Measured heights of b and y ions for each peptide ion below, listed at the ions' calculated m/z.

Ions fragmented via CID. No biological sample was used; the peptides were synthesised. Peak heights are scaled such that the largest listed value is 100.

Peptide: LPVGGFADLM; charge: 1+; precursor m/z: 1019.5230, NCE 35
1. 310.213/1 b3
2. 367.234/3 b4
3. 424.255/4 b5
4. 571.324/15 b6
5. 642.361/17 b7
6. 653.296/2 y6
7. 710.318/12 y7
8. 757.388/100 b8
9. 809.386/5 y8
10. 870.472/53 b9
11. 906.439/18 y9

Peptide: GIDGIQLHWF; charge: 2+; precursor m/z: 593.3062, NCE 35
1. 171.113/2 b2
2. 286.140/14 b3
3. 343.161/13 b4
4. 352.166/12 y2
5. 422.229/3 y6(2+)
6. 456.245/38 b5
7. 489.224/47 y3
8. 508.253/54 y8(2+)
9. 510.767/11 b9(2+)
10. 564.795/3 y9(2+)
11. 584.304/68 b6
12. 602.309/27 y4
13. 697.388/28 b7
14. 730.367/100 y5
15. 834.447/25 b8
16. 843.451/11 y6
17. 900.473/28 y7
18. 1015.500/58 y8
19. 1020.526/15 b9

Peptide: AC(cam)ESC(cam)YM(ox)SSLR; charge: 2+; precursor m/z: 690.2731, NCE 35
1. 232.075/21 b2
2. 288.203/7 y2
3. 361.118/21 b3
4. 375.235/15 y3
5. 448.150/8 b4
6. 462.267/47 y4
7. 466.702/2 y7(2+)
8. 574.739/7 y9(2+)
9. 608.180/10 b5
10. 609.302/34 y5
11. 654.755/30 y10(2+)
12. 771.244/8 b6
13. 772.366/45 y6
14. 918.279/19 b7
15. 932.396/41 y7
16. 1005.311/7 b8
17. 1019.428/100 y8
18. 1092.343/4 b9
19. 1148.471/83 y9
20. 1205.427/7 b10

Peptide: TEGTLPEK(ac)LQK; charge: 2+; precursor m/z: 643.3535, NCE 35
1. 231.098/6 b2
2. 275.171/1 y2
3. 288.119/2 b3
4. 344.205/1 y5(2+)
5. 388.255/2 y3
6. 389.167/6 b4
7. 392.732/3 y6(2+)
8. 449.274/1 y7(2+)
9. 502.251/18 b5
10. 528.308/8 y9(2+)
11. 558.361/2 y4
12. 687.404/1 y5
13. 784.456/100 y6
14. 897.540/17 y7
15. 898.452/5 b8
16. 998.588/3 y8
17. 1011.536/2 b9
18. 1055.609/18 y9
19. 1139.594/3 b10

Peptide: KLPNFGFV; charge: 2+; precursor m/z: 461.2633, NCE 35
1. 227.145/6 b4(2+)
2. 242.186/46 b2
3. 265.155/13 y2
4. 322.176/11 y3
5. 329.190/3 b6(2+)
6. 339.239/4 b3
7. 402.724/56 b7(2+)
8. 453.282/20 b4
9. 469.245/11 y4
10. 583.287/10 y5
11. 600.350/15 b5
12. 657.372/23 b6
13. 680.340/100 y6
14. 804.440/92 b7

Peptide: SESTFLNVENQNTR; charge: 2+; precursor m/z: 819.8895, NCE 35
1. 276.167/3 y2
2. 390.210/11 y3
3. 405.162/1 b4
4. 518.268/14 y4
5. 552.230/6 b5
6. 617.812/3 y10(2+)
7. 632.311/46 y5
8. 665.314/12 b6
9. 668.336/6 y11(2+)
10. 711.852/17 y12(2+)
11. 761.354/100 y6
12. 776.374/1 y13(2+)
13. 779.357/10 b7
14. 860.422/48 y7
15. 878.425/28 b8
16. 974.465/85 y8
17. 1007.468/12 b9
18. 1087.549/52 y9
19. 1121.511/6 b10
20. 1234.617/16 y10
21. 1249.570/10 b11
22. 1335.665/3 y11
23. 1363.612/4 b12
24. 1422.697/2 y12
25. 1464.660/5 b13

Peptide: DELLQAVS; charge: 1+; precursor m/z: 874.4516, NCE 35
1. 358.161/2 b3
2. 404.214/2 y4
3. 471.245/3 b4
4. 599.304/6 b5
5. 630.382/1 y6
6. 670.341/22 b6
7. 769.409/100 b7

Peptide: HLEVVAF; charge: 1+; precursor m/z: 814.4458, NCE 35
1. 237.123/1 y2
2. 251.150/5 b2
3. 336.192/4 y3
4. 380.193/6 b3
5. 479.261/33 b4
6. 578.330/79 b5
7. 649.367/100 b6
8. 677.387/3 y6

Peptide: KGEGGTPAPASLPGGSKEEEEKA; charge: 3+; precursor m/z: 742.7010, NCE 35
1. 218.150/2 y2
2. 238.621/5 y4(2+)
3. 315.166/1 b3
4. 347.193/6 y3
5. 398.203/4 b9(2+)
6. 429.209/1 b5
7. 433.722/4 b10(2+)
8. 476.235/3 y4
9. 477.238/9 b11(2+)
10. 503.738/2 y9(2+)
11. 530.257/10 b6
12. 532.249/2 y10(2+)
13. 533.780/2 b12(2+)
14. 580.775/69 y11(2+)
15. 605.278/5 y5
16. 627.310/1 b7
17. 637.317/4 y12(2+)
18. 680.833/12 y13(2+)
19. 698.347/46 b8
20. 716.352/2 y14(2+)
21. 734.320/4 y6
22. 764.878/11 y15(2+)
23. 811.413/8 b18(2+)
24. 848.923/23 y17(2+)
25. 862.415/4 y7
26. 866.437/11 b10
27. 875.934/8 b19(2+)
28. 899.447/3 y18(2+)
29. 927.958/3 y19(2+)
30. 940.455/31 b20(2+)
31. 949.447/3 y8
32. 953.469/27 b11
33. 956.468/9 y20(2+)
34. 1004.977/24 b21(2+)
35. 1006.469/16 y9
36. 1020.990/5 y21(2+)
37. 1049.500/38 y22(2+)
38. 1063.490/10 y10
39. 1066.553/66 b12
40. 1160.543/100 y11
41. 1163.605/3 b13
42. 1273.627/2 y12
43. 1360.659/1 y13

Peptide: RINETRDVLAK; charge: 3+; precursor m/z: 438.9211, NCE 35
1. 147.113/6 y1
2. 218.150/4 y2
3. 384.235/2 b3
4. 385.717/3 b6(2+)
5. 401.743/100 y7(2+)
6. 430.302/8 y4
7. 443.230/5 b7(2+)
8. 492.765/8 b8(2+)
9. 513.278/41 b4
10. 545.329/1 y5
11. 549.307/30 b9(2+)
12. 584.825/63 b10(2+)

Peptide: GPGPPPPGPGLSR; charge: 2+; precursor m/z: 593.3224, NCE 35
1. 212.103/3 b3
2. 262.151/2 y2
3. 309.156/12 b4
4. 342.195/3 y7(2+)
5. 390.722/14 y8(2+)
6. 406.208/9 b5
7. 439.248/40 y9(2+)
8. 487.775/100 y10(2+)
9. 503.261/4 b6
10. 516.285/47 y11(2+)
11. 529.309/9 y5
12. 564.812/8 y12(2+)
13. 586.331/3 y6
14. 657.336/3 b8
15. 683.383/13 y7
16. 780.436/36 y8
17. 877.489/65 y9
18. 924.494/4 b11
19. 974.542/5 y10
20. 1011.526/2 b12
21. 1031.563/11 y11

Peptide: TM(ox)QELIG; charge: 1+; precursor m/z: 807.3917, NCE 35
1. 377.149/2 b3
2. 506.192/6 b4
3. 559.309/3 y5
4. 619.276/28 b5
5. 732.360/100 b6

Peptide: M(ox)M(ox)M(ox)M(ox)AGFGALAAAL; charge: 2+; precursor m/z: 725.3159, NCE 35
1. 586.356/2 y7
2. 589.149/40 b4
3. 660.186/100 b5
4. 717.207/2 b6
5. 790.446/2 y9
6. 864.276/2 b7
7. 992.334/3 b9
8. 1105.418/3 b10
9. 1176.456/2 b11

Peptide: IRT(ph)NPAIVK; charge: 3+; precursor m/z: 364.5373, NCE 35
1. 147.113/11 y1
2. 226.107/1 b3(2+)
3. 246.181/8 y2
4. 264.181/35 y5(2+)
5. 270.192/3 b2
6. 283.128/23 b4(2+)
7. 321.203/4 y6(2+)
8. 331.655/100 b5(2+)
9. 359.265/65 y3
10. 423.715/3 b7(2+)
11. 430.302/8 y4
12. 451.206/1 b3
13. 473.250/1 b8(2+)
14. 489.760/3 y8(2+)
15. 527.355/8 y5
16. 565.249/8 b4
17. 733.339/1 b6